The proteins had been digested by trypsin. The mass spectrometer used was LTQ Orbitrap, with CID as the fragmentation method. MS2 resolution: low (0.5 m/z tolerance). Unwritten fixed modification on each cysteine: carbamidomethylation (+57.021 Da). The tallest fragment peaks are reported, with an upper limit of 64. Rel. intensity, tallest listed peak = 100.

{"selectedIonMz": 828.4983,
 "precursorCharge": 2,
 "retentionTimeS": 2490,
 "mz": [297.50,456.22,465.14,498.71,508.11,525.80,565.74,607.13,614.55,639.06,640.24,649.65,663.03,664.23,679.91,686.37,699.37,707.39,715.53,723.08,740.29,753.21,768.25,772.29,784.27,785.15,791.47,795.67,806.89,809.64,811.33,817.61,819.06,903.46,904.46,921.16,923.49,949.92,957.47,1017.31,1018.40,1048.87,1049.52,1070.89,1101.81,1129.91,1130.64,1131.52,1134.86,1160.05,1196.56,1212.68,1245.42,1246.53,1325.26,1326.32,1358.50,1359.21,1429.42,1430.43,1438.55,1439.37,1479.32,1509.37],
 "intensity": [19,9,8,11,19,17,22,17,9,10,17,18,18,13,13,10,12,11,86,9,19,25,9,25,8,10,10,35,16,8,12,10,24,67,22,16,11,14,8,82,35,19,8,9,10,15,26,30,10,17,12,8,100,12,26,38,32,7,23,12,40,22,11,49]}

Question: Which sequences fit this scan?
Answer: IIAIDINPAKFEIAK
Est. probability: 0.99

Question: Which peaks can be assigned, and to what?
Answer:
| m/z | ion |
|---|---|
| 508.11 | b5-H2O |
| 565.74 | y10²⁺ |
| 607.13 | y5 |
| 639.06 | b6 |
| 679.91 | y12²⁺ |
| 715.53 | y13²⁺ |
| 753.21 | b7 |
| 903.46 | y8 |
| 904.46 | y8 isotope |
| 921.16 | b9 |
| 1017.31 | y9 |
| 1018.40 | y9 isotope |
| 1049.52 | b10 |
| 1196.56 | b11 |
| 1245.42 | y11 |
| 1246.53 | y11 isotope |
| 1358.50 | y12 |
| 1429.42 | y13 |
| 1430.43 | y13 isotope |
| 1438.55 | b13 |
| 1439.37 | b13 isotope |

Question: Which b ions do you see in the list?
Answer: b6, b7, b9, b10, b11 and b13.

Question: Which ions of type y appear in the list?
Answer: y5, y8, y9, y10, y11, y12 and y13.

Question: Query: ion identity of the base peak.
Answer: The ion at m/z 1245.42 is y11, corresponding to the last 11 residues (DINPAKFEIAK), charge 1+.